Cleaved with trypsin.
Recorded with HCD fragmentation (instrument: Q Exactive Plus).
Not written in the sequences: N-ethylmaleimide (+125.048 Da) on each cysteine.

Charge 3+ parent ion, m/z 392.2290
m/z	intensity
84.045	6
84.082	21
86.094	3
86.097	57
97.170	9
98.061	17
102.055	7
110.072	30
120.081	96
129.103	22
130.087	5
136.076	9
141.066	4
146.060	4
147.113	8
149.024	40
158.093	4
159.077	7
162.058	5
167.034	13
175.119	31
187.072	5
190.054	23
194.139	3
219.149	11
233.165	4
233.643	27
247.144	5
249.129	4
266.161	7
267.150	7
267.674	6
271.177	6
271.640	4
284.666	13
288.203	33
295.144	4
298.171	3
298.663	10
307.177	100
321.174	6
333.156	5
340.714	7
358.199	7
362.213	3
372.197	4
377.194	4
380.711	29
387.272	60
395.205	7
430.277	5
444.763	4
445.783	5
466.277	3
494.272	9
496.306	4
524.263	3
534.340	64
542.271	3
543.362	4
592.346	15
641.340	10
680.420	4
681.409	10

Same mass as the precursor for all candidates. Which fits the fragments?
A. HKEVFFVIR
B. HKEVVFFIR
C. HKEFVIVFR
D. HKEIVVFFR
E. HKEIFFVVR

Answer: A, HKEVFFVIR. b and y ions matched in the spectrum: 12 for A, 6 for B, 9 for C, 4 for D and 3 for E.

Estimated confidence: 99%
Fragment matches: 84.045: imm. E-H2O, 84.082: imm. K-NH3, 86.097: imm. L/I, 102.055: imm. E, 110.072: imm. H, 120.081: imm. F, 158.093: y1-NH3, 175.119: y1, 194.139: y3++, 219.149: internal VF-CO, 247.144: internal VF, 266.161: b2, 267.150: internal FF-CO, 267.674: y4++, 271.177: y2-NH3, 288.203: y2, 295.144: internal FF, 321.174: b5++, 377.194: b3-H2O, 387.272: y3, 395.205: b3, 466.277: a4, 494.272: b4, 534.340: y4, 641.340: b5, 681.409: y5